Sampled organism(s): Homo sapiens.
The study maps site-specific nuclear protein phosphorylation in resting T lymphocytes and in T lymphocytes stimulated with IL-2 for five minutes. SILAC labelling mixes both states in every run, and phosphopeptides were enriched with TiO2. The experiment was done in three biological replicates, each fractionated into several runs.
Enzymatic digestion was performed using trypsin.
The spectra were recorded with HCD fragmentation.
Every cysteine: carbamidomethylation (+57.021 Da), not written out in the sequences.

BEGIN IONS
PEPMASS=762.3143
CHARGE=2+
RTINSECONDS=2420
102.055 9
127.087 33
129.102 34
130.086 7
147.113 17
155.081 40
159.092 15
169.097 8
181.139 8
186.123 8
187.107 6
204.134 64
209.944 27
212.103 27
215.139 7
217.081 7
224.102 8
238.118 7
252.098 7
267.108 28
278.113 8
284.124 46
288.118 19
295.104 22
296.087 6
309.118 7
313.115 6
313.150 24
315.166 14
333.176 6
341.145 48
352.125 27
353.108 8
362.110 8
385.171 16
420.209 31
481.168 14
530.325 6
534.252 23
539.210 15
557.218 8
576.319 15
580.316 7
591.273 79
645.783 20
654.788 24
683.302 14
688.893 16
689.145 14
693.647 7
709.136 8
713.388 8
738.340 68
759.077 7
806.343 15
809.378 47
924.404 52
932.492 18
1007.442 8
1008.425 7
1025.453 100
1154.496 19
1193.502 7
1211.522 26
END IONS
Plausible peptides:
1. [Carbamyl]-DGPGETDAFGNSEGK	99%
Formula: C61H90N18O28
Calculated mass: 1522.6172 Da
Precursor mass error: -2.1 ppm
Backbone bonds with an ion: 14 of 14
Precursor neutral mass: 1522.614 Da
Order not shown by the fragments: none
Peaks accounted for: 102.055 [immonium E], 127.087 [internal GP-CO], 129.102 [y1-H2O], 130.086 [y1-NH3], 147.113 [y1], 155.081 [internal GP], 186.123 [y2-H2O], 187.107 [y2-NH3], 204.134 [y2], 212.103 [internal GPG], 217.081 [internal TD], 284.124 [internal PGE], 288.118 [internal GET], 295.104 [b3-H2O], 313.115 [b3], 315.166 [y3-H2O], 333.176 [y3], 341.145 [internal GPGE], 352.125 [b4-H2O], 385.171 [internal PGET], 420.209 [y4], 481.168 [b5-H2O], 534.252 [y5], 591.273 [y6], 645.783 [y13-H2O²⁺], 654.788 [y13²⁺], 683.302 [y14²⁺], 738.340 [y7], 809.378 [y8], 924.404 [y9], 1007.442 [y10-H2O], 1008.425 [y10-NH3], 1025.453 [y10], 1154.496 [y11], 1193.502 [y12-H2O], 1211.522 [y12]